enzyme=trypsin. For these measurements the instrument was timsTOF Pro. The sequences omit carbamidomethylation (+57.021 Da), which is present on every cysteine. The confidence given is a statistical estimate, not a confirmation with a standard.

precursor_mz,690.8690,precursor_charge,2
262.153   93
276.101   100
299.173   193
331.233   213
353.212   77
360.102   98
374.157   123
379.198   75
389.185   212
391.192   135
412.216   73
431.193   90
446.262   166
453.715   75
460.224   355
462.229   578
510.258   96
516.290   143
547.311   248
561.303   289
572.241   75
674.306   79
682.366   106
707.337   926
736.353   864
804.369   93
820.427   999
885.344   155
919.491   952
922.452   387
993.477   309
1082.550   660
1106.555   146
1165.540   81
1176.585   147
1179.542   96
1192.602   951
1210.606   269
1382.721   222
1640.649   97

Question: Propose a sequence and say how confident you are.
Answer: GIQYVICTDIAK [very strong]

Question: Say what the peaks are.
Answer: 299.17: b3, 331.23: y3, 446.26: y4, 462.23: b4, 547.31: y5, 561.30: b5, 707.34: y6, 820.43: y7, 919.49: y8, 1082.55: y9, 1192.60: y10-H2O, 1210.61: y10

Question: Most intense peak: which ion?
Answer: It is y7 at m/z 820.427: the last 7 residues (ICTDIAK), charge 1+.

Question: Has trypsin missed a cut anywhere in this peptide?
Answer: No, none.

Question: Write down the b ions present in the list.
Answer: b3, b4 and b5.

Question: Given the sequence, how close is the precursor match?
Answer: The calculated m/z equals 690.8632; accordingly, the error equals +8.4 ppm.